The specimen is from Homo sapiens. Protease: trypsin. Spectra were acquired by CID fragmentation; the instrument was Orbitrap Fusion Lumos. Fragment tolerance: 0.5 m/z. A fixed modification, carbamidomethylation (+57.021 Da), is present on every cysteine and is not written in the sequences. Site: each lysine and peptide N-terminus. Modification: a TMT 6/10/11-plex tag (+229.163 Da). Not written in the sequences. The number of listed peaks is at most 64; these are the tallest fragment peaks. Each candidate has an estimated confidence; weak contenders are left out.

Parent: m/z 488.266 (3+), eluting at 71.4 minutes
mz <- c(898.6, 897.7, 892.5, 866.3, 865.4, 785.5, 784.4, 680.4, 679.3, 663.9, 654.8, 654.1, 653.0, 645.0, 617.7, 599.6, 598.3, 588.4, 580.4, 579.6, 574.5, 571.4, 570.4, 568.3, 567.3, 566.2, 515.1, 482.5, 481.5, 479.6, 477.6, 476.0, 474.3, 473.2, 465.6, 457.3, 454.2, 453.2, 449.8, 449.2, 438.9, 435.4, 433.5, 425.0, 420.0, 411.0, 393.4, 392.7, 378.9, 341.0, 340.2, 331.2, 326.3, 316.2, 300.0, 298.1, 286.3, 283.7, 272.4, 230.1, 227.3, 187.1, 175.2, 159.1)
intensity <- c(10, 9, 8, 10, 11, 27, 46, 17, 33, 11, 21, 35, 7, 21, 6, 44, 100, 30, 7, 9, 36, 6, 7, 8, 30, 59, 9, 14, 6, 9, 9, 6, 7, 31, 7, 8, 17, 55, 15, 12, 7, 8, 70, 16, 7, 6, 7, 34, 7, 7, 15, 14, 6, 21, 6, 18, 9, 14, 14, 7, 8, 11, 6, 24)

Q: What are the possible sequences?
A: TPGIWLLHCH - 99%

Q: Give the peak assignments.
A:
m/z 316.2: y2
m/z 453.2: y3
m/z 566.2: y4
m/z 283.7: y4²⁺
m/z 679.3: y5
m/z 340.2: y5²⁺
m/z 865.4: y6
m/z 433.5: y6²⁺
m/z 331.2: b1
m/z 598.3: b4
m/z 784.4: b5
m/z 392.7: b5²⁺
m/z 897.7: b6
m/z 449.8: b6²⁺
m/z 574.5: b8²⁺
m/z 654.1: b9²⁺
m/z 298.1: y2-H2O
m/z 457.3: a3
m/z 570.4: a4
m/z 227.3: y5³⁺ or y3²⁺
m/z 482.5: prec-H2O³⁺
m/z 159.1: immonium W
m/z 454.2: y3 M+1
m/z 680.4: y5 M+1
m/z 785.5: b5 M+1

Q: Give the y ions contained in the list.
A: y2, y3, y4, y5 and y6.